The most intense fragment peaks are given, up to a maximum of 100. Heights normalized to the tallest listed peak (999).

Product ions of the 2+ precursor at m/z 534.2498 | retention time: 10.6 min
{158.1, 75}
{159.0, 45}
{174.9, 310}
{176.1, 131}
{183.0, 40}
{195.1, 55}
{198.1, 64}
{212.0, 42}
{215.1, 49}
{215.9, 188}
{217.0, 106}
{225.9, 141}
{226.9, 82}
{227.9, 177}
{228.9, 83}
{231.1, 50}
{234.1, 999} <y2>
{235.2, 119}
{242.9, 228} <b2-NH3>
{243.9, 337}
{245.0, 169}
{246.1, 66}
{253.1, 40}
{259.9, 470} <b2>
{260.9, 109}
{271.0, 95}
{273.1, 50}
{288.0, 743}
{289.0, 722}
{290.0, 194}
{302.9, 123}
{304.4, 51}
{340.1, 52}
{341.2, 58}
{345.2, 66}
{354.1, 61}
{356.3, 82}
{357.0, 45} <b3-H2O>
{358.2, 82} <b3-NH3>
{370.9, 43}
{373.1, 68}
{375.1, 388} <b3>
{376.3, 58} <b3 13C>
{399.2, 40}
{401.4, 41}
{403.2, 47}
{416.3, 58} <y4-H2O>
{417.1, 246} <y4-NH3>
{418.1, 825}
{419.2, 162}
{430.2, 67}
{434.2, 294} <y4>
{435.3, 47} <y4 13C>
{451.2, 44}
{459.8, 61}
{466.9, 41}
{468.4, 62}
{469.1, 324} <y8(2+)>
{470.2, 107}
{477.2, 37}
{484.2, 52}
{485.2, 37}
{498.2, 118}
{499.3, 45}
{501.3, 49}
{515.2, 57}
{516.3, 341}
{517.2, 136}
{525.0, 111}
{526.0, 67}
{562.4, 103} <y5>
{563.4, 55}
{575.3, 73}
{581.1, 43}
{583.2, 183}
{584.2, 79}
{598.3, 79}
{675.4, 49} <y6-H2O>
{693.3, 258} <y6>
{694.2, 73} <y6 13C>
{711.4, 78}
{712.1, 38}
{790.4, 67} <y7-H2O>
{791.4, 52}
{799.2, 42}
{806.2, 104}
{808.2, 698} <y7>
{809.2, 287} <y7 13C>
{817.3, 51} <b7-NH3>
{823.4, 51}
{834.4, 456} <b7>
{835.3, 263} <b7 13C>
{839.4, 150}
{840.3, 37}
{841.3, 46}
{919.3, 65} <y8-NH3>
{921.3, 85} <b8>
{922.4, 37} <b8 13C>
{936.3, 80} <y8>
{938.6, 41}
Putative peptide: MQDMKAESK
Certainty: 0.99
Chemical formula: C42H74N12O16S2 | Theoretical neutral mass: 1066.4787 Da | Intensity explained: 40% | Bonds covered: 7 of 8 | Source protein: PTS system mannitol-specific EIICBA component (mtlA, P00550) | Position in protein: 352-360

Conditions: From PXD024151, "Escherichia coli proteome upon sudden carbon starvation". Sampled organism(s): Escherichia coli. Recorded for this sample: material: cells. Protein cleavage by trypsin. Instrument used: LTQ Orbitrap Elite. Fragmentation used: CID. Low-resolution MS/MS; allow 0.5 m/z on fragment masses.